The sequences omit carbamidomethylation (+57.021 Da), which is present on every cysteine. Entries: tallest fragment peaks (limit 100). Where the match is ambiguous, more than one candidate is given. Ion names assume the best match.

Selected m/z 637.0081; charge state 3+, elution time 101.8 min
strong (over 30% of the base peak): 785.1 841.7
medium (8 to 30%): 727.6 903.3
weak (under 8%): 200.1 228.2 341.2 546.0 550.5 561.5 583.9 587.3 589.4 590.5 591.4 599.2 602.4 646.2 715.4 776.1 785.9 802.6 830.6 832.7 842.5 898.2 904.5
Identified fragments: 841.7 = y14++; 785.1 = y13++; 727.6 = y12++; 341.2 = b3; 602.4 = b5-NH3; 200.1 = a2; 228.2 = b2; 587.3 = y5
Possible peptides: {"NLIDYISFIDKPDSIR": 0.99}
Monoisotopic mass: 1907.9993 Da | Intensity explained: 79% | Bonds covered: 4 of 15 | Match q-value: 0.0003 | Protein match: Lipoprotein (mhp378, Q600S6) | Protein positions: 339-354 | Protein's organism: Mesomycoplasma hyopneumoniae

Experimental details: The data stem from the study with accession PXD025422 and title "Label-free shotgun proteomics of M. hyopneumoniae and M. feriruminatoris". Species in the dataset: Mesomycoplasma hyopneumoniae 232 and Mycoplasma feriruminatoris. Sample conditions: strain: 232; material: cells; medium: Hayflick medium without glucose with 0.5% sodium pyruvate; time: 48 h growth. The protease used was trypsin. The peptide ions were fragmented by CID; the mass spectrometer was LTQ Orbitrap Velos. MS2 resolution: low (0.5 m/z tolerance).